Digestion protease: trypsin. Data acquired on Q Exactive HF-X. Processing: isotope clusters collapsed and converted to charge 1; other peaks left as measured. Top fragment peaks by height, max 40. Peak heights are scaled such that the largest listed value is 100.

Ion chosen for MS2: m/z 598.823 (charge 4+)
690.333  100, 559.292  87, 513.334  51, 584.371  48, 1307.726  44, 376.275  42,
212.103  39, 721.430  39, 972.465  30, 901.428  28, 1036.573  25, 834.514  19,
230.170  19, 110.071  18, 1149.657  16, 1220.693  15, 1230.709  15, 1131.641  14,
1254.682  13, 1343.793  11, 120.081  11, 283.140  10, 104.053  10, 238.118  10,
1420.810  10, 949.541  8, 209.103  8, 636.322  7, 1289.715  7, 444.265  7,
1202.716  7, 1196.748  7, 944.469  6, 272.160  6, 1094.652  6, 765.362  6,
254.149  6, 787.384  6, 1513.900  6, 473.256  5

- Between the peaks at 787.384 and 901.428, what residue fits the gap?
  A residue mass of 114.043, that of asparagine (N), matches the observed gap of 114.044.

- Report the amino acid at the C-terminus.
  The residue is lysine (K).

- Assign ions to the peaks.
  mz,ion
104.053,Imm-M
110.071,Imm-H
209.103,internal-HA
212.103,internal-PN
230.170,intact tag
254.149,internal-ALS-H2O
272.160,internal-ALS
283.140,internal-PNA
376.275,y1
444.265,b2
513.334,y2
559.292,b3
584.371,y3
690.333,b4
721.430,y4
787.384,b5
834.514,y5
901.428,b6
944.469,a7
949.541,y6
972.465,b7
1036.573,y7
1131.641,y8-H2O
1149.657,y8
1220.693,y9
1289.715,y10-H2O
1307.726,y10
1420.810,y11

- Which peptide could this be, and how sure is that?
  [+229.1629]-VDDMPNALSALSDLHAHK[+229.1629] 99%

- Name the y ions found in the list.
  y1, y2, y3, y4, y5, y6, y7, y8, y9, y10 and y11.